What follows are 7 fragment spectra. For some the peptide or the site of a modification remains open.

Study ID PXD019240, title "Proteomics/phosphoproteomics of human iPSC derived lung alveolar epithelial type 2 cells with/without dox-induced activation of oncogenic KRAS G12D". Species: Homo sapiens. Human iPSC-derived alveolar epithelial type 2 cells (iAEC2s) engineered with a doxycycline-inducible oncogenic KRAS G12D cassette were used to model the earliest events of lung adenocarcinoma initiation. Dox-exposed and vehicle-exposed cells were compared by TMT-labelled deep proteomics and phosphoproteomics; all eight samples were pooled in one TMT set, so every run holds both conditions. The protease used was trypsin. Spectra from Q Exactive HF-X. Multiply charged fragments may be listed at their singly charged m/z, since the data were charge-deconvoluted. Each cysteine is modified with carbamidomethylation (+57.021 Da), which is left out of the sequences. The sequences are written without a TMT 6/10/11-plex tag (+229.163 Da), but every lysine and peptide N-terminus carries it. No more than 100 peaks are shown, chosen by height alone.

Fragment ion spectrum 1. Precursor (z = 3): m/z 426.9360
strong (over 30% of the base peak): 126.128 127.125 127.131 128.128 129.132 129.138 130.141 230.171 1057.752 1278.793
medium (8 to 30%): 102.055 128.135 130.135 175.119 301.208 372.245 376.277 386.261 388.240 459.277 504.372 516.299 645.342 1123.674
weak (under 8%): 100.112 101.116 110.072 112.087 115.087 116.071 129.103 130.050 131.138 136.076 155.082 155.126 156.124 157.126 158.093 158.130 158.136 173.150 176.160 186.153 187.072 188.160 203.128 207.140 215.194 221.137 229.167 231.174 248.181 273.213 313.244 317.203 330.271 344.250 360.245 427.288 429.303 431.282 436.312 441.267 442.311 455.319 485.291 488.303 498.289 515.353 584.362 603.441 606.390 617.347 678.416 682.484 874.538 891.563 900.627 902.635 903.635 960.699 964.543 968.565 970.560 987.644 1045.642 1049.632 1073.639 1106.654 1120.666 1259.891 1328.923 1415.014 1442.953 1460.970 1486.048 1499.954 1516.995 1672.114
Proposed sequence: SAPVYKR 0.90
Chemical formula: C53[13C]8H101N13[15N]2O14
Theoretical neutral mass: 1277.7862 Da
Intensity explained: 58%
Taxon: Homo sapiens
Matched peaks: y1 +R (175.12), y5 (891.56), b1 +S (317.20), b2 +A (388.24), b3 +P (485.29), b4 +V (584.36), y1-NH3 (158.09), y2-NH3 (515.35), y3-NH3 (678.42), y5-NH3 (874.54), a2 (360.25), prec (1278.79), imm. R-NH3 (112.09), imm. Y (136.08), intact tag (230.17), reporter (126.13), reporter (127.13), reporter (127.13), reporter (128.13), reporter (128.14), reporter (129.13), reporter (129.14), reporter (130.14), reporter (130.14), reporter (131.14), intact tag iso1 (231.17)

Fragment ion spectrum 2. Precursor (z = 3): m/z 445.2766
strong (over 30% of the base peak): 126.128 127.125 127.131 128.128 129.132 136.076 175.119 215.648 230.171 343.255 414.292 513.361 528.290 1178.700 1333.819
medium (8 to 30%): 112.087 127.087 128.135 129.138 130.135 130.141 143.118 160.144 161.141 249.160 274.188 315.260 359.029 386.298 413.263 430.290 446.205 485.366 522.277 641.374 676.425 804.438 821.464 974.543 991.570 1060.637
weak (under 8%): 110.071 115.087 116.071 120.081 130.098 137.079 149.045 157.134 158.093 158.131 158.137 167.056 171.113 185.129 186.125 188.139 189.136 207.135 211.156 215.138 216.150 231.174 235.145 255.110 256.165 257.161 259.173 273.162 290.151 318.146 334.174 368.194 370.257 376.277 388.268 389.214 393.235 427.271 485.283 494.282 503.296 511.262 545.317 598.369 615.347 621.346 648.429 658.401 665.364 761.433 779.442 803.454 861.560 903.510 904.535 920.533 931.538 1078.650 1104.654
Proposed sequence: LAVYIDRVR 0.99
Chemical formula: C58[13C]4H105N16[15N]O15
Theoretical neutral mass: 1332.8081 Da
Intensity explained: 78%
Taxon: Homo sapiens
Matched peaks: y1 +R (175.12), y2 +V (274.19), y3 +R (430.29), y3^2 (215.65), y4 +D (545.32), y4^2 (273.16), y5 +I (658.40), y6 +Y (821.46), y7 +V (920.53), y8 +A (991.57), b1 +L (343.26), b2 +A (414.29), b3 +V (513.36), b4 +Y (676.43), b6 +ID (904.54), b7 +R (1060.64), y1-NH3 (158.09), y2-NH3 (257.16), y3-NH3 (413.26), y3-NH3^2 (207.14), y4-NH3 (528.29), y5-NH3 (641.37), y6-H2O (803.45), y6-NH3 (804.44), y7-NH3 (903.51), y8-NH3 (974.54), a1 (315.26), a2 (386.30), a3 (485.37), a4 (648.43), prec (1333.82), internal-AV-CO (143.12), internal-AV (171.11), internal-AVY (334.17), imm. R-NH3 (112.09), imm. Y (136.08), intact tag (230.17), reporter (126.13), reporter (127.13), reporter (127.13), reporter (128.13), reporter (128.14), reporter (129.13), reporter (129.14), reporter (130.14), reporter (130.14), imm. Y iso1 (137.08), y3^2 iso1 (216.15), intact tag iso1 (231.17)

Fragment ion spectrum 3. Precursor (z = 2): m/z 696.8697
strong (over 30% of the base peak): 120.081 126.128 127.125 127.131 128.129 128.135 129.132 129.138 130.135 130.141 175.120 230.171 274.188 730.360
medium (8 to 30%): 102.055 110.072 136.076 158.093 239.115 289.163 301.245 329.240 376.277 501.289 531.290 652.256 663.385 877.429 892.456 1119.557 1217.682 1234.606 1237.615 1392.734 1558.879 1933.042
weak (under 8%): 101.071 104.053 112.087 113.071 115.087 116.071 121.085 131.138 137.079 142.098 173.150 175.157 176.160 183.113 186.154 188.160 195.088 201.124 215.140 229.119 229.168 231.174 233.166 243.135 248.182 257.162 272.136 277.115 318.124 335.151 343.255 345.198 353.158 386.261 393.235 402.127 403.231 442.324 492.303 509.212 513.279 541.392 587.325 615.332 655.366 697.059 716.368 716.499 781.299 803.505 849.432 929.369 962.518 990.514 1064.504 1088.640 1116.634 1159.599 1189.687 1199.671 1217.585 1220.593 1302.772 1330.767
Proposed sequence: VGDNDFLEVR 0.99
Chemical formula: C58[13C]4H98N15[15N]O20
Theoretical neutral mass: 1391.7248 Da
Intensity explained: 76%
Taxon: Homo sapiens
Matched peaks: y1 +R (175.12), y2 +V (274.19), y3 +E (403.23), y5 +FL (663.39), y7 +ND (892.46), y9 +GD (1064.50), b1 +V (329.24), b2 +G (386.26), b3 +D (501.29), b4 +N (615.33), b5 +D (730.36), b6 +F (877.43), b7 +L (990.51), b8 +E (1119.56), y1-NH3 (158.09), y2-NH3 (257.16), a1 (301.25), a6 (849.43), a7 (962.52), prec (1392.73), internal-GDND (402.13), imm. E (102.06), imm. R-NH3 (112.09), imm. F (120.08), intact tag (230.17), reporter (126.13), reporter (127.13), reporter (127.13), reporter (128.13), reporter (128.14), reporter (129.13), reporter (129.14), reporter (130.14), reporter (130.14), reporter (131.14), imm. F iso1 (121.09), intact tag iso1 (231.17)

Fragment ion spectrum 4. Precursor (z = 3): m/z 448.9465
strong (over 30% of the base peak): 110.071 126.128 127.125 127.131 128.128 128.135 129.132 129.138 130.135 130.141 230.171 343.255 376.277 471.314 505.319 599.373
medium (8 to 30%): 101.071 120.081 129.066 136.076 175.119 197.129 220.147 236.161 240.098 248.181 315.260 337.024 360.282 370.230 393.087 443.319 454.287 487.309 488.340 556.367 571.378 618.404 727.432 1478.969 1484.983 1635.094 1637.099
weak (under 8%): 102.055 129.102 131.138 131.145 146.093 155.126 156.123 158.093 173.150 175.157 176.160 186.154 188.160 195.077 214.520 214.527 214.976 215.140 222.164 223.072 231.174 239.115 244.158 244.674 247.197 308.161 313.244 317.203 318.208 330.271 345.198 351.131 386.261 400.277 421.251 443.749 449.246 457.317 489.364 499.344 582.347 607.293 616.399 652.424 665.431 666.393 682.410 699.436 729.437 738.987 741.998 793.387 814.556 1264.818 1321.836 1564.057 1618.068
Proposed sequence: LQQQLEK 0.80 / IQQQLEK 0.15
Matched peaks under the best match: y1 +K (376.28), y2 +E (505.32), y3 +L (618.40), b1 +L (343.26), b2 +Q (471.31), b3 +Q (599.37), b4 +Q (727.43), y2-H2O (487.31), y2-H2O^2 (244.16), y4-NH3 (729.44), b2-NH3 (454.29), b3-NH3 (582.35), a1 (315.26), a2 (443.32), a3 (571.38), a4 (699.44), imm. Q (101.07), imm. E (102.06), intact tag (230.17), reporter (126.13), reporter (127.13), reporter (127.13), reporter (128.13), reporter (128.14), reporter (129.13), reporter (129.14), reporter (130.14), reporter (130.14), reporter (131.14), reporter (131.15), intact tag iso1 (231.17)

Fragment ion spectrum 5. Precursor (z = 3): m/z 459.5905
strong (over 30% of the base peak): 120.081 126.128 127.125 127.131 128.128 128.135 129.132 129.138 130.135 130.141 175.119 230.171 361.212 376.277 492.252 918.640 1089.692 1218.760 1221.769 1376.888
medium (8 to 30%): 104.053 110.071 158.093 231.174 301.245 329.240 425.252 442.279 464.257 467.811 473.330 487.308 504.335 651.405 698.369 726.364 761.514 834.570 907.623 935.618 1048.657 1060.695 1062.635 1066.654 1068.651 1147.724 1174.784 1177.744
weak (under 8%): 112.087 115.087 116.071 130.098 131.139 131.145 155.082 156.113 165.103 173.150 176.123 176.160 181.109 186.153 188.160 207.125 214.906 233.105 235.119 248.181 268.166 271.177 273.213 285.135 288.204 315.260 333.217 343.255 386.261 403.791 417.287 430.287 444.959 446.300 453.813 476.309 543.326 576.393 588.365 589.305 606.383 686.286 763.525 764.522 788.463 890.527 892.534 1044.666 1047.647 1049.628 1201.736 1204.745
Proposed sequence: MMPHFQK 0.99
Chemical formula: C57[13C]8H103N13[15N]2O13S2
Theoretical neutral mass: 1375.7510 Da
Intensity explained: 60%
Taxon: Homo sapiens
Matched peaks: y1 +K (376.28), y2 +Q (504.34), y3 +F (651.41), y4 +H (788.46), b1 +M (361.21), b2 +M (492.25), b3 +P (589.31), b4 +H (726.36), y2-NH3 (487.31), a1 (333.22), a2 (464.26), a4 (698.37), imm. M (104.05), imm. H (110.07), imm. F (120.08), intact tag (230.17), reporter (126.13), reporter (127.13), reporter (127.13), reporter (128.13), reporter (128.14), reporter (129.13), reporter (129.14), reporter (130.14), reporter (130.14), reporter (131.14), reporter (131.15), intact tag iso1 (231.17)

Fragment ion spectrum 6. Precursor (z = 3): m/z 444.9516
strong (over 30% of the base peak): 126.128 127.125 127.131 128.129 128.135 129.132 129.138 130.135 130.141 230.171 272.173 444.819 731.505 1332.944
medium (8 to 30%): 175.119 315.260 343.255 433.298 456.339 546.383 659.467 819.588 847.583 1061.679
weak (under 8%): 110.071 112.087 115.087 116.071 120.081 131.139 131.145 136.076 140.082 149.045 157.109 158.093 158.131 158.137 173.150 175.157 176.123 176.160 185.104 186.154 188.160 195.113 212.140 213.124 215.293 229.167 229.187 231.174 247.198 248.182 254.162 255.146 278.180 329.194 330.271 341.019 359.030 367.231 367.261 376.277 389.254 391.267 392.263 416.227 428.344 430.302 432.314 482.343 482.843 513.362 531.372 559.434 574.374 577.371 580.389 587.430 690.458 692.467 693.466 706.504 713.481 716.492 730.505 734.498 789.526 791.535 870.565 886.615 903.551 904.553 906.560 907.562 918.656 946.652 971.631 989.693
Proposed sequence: KFLVDPR 0.99
Chemical formula: C57[13C]8H107N13[15N]2O14
Theoretical neutral mass: 1331.8331 Da
Intensity explained: 57%
Taxon: Homo sapiens
Matched peaks: y1 +R (175.12), y2 +P (272.17), b1 +K (587.43), b2 +F (734.50), b3 +L (847.58), b4 +V (946.65), b5 +D (1061.68), y1-H2O (157.11), y1-NH3 (158.09), y2-H2O (254.16), y2-NH3 (255.15), b2-H2O (716.49), a1 (559.43), a2 (706.50), a3 (819.59), a4 (918.66), imm. R-NH3 (112.09), imm. F (120.08), intact tag (230.17), reporter (126.13), reporter (127.13), reporter (127.13), reporter (128.13), reporter (128.14), reporter (129.13), reporter (129.14), reporter (130.14), reporter (130.14), reporter (131.14), reporter (131.15), y1 iso1 (176.12), intact tag iso1 (231.17)

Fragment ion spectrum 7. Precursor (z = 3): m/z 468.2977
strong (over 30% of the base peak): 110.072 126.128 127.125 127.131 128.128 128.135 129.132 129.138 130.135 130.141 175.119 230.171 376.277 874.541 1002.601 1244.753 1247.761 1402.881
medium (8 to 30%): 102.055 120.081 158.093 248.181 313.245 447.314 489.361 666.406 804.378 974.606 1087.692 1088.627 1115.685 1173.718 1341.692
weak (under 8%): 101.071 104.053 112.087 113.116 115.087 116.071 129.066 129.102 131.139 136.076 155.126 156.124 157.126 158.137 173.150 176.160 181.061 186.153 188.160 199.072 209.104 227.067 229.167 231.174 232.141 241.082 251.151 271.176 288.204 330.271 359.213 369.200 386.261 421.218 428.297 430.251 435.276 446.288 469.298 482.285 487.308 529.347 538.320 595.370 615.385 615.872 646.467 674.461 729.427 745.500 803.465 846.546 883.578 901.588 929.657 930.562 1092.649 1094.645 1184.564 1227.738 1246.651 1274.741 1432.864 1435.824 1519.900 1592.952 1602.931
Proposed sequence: SKAEQLLR 0.99
Chemical formula: C56[13C]8H113N15[15N]2O17
Theoretical neutral mass: 1401.8709 Da
Intensity explained: 68%
Taxon: Homo sapiens
Matched peaks: y1 +R (175.12), y2 +L (288.20), y4 +QL (529.35), y6 +AE (729.43), b2 +SK (674.46), b3 +A (745.50), b4 +E (874.54), b5 +Q (1002.60), b6 +L (1115.69), y1-NH3 (158.09), y2-NH3 (271.18), a2 (646.47), a4 (846.55), a5 (974.61), a6 (1087.69), prec (1402.88), imm. Q (101.07), imm. E (102.06), imm. R-NH3 (112.09), intact tag (230.17), reporter (126.13), reporter (127.13), reporter (127.13), reporter (128.13), reporter (128.14), reporter (129.13), reporter (129.14), reporter (130.14), reporter (130.14), reporter (131.14), intact tag iso1 (231.17)